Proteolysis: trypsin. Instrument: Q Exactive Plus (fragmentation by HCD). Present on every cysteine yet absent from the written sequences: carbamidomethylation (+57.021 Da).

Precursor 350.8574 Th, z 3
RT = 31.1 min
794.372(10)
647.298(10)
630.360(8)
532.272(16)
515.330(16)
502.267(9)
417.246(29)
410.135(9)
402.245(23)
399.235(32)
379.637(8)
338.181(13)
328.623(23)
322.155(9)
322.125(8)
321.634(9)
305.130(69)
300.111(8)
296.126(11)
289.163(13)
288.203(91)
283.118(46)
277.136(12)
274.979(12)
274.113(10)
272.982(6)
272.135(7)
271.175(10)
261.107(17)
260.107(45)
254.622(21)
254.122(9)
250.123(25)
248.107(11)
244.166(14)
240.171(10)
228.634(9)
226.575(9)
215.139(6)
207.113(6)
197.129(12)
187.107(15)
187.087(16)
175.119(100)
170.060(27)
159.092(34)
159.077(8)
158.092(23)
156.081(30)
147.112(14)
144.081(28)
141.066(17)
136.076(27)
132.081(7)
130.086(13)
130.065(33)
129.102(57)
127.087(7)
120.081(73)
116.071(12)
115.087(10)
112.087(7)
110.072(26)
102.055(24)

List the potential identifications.
KKFDDEIR
Match confidence: 0.99

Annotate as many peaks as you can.
  175.119 y1
  288.203 y2
  417.246 y3
  532.272 y4
  647.298 y5
  794.372 y6
  129.102 b2²⁺
  158.092 y1-NH3
  271.175 y2-NH3
  399.235 y3-H2O
  240.171 b2-NH3
  502.267 b4-NH3
  102.055 imm E
  112.087 imm R-NH3
  120.081 imm F

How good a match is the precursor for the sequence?
-0.2 ppm, based on a calculated m/z of 350.8575.